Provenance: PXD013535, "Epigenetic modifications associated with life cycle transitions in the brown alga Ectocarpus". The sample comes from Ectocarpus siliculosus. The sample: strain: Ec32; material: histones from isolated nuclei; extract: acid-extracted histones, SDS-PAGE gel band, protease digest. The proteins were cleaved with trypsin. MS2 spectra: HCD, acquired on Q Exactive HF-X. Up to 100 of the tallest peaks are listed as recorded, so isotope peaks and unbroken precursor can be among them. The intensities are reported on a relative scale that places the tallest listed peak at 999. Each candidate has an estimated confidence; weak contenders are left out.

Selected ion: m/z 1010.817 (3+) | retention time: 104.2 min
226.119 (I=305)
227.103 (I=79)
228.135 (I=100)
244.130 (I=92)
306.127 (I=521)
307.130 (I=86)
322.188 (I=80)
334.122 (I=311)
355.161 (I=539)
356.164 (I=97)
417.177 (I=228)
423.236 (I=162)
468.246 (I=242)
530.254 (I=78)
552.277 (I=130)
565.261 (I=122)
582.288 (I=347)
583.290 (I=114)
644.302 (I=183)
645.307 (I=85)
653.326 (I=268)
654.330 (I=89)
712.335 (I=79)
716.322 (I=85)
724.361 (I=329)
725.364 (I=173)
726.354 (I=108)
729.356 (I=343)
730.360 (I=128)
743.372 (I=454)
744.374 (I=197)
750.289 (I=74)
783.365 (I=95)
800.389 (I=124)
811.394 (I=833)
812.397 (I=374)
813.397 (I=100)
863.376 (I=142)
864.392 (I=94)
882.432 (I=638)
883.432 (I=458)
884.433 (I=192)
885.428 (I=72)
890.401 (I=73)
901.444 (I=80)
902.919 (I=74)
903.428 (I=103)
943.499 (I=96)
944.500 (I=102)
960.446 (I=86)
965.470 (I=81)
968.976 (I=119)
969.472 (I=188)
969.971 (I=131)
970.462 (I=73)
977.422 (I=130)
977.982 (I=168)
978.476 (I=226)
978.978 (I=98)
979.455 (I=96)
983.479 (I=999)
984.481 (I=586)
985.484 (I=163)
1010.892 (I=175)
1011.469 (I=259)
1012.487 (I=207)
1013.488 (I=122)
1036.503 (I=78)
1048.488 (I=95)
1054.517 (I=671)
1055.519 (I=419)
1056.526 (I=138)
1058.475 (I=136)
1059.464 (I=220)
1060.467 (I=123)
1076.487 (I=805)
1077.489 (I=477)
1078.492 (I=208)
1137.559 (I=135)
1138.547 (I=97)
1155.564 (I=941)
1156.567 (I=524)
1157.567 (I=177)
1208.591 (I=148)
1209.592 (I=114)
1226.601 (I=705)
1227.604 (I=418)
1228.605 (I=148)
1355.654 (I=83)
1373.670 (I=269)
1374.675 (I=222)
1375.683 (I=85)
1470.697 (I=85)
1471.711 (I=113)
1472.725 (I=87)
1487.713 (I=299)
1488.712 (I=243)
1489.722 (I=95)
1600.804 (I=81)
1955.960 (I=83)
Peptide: M(ox)WPEW(kyn)LNVPQELNFATATASATETFR, probability 0.60 / MW(ox)PEW(kyn)LNVPQELNFATATASATETFR, probability 0.25
Protein: Uncharacterized protein (Esi_0103_0021, D8LCE7)
Species: Ectocarpus siliculosus
Measured neutral mass: 3029.429 Da
Assignments, taking the likeliest candidate:
ion	m/z
int. PQ	226.12
int. PE	227.10
int. LN	228.14
int. ATA	244.13
a2	306.13
a2 iso1	307.13
y2	322.19
b2	334.12
int. PQE	355.16
int. PQE iso1	356.16
int. PEW(kyn)	417.18
y3	423.24
int. PQEL	468.25
y4	552.28
int. PQELN	582.29
int. PQELN iso1	583.29
int. PEW(kyn)LN	644.30
int. PEW(kyn)LN iso1	645.31
y5	653.33
y5 iso1	654.33
y6	724.36
y6 iso1	725.36
int. PQELNF	729.36
int. PQELNF iso1	730.36
int. PEW(kyn)LNV	743.37
int. PEW(kyn)LNV iso1	744.37
b5	750.29
y7	811.39
y7 iso1	812.40
y7 iso2	813.40
b6	863.38
y8	882.43
y8 iso1	883.43
y8 iso2	884.43
y9-H2O	965.47
y18-H2O++	968.98
y18-NH3++	969.47
y18-NH3++ iso1	969.97
b7	977.42
y18++	977.98
y18++ iso1	978.48
y18++ iso2	978.98
y9	983.48
y9 iso1	984.48
y9 iso2	985.48
b8-CH4SO	1012.49
b8-CH4SO iso1	1013.49
y10-H2O	1036.50
a8	1048.49
y10	1054.52
y10 iso1	1055.52
y10 iso2	1056.53
b8-H2O	1058.48
b8-NH3	1059.46
b8-NH3 iso1	1060.47
b8	1076.49
b8 iso1	1077.49
b8 iso2	1078.49
y11-H2O	1137.56
y11-NH3	1138.55
y11	1155.56
y11 iso1	1156.57
y11 iso2	1157.57
y12-H2O	1208.59
y12-H2O iso1	1209.59
y12	1226.60
y12 iso1	1227.60
y12 iso2	1228.61
y13-H2O	1355.65
y13	1373.67
y13 iso1	1374.68
y13 iso2	1375.68
y14-NH3	1470.70
y14-NH3 iso1	1471.71
y14-NH3 iso2	1472.73
y14	1487.71
y14 iso1	1488.71
y14 iso2	1489.72
y15	1600.80